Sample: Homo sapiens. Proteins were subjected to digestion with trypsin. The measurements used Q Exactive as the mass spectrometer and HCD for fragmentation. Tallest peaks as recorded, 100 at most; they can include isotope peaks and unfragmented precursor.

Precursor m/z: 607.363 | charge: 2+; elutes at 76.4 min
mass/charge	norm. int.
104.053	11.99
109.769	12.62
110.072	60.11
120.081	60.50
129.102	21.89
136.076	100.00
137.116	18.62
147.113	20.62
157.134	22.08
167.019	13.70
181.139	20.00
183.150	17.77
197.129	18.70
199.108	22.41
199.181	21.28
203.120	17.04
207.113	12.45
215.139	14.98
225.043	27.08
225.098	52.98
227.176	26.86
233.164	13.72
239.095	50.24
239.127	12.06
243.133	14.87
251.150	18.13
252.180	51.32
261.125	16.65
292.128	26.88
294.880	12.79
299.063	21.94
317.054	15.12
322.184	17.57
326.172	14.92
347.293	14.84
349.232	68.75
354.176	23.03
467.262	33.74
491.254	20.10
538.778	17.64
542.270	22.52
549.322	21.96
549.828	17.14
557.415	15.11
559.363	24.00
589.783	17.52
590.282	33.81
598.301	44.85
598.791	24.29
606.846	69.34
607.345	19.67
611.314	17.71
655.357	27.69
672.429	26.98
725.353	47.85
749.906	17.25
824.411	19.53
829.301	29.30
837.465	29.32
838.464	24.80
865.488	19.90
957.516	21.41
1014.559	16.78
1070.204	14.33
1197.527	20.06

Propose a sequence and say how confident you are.
1. YQIHIPLPPK(+8) (almost certain)

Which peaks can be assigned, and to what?
110.072 imm H, 136.076 imm Y, 137.116 y1-H2O, 252.180 y2, 292.128 b2, 349.232 y3, 542.270 b4, 559.363 y5, 655.357 b5, 865.488 b7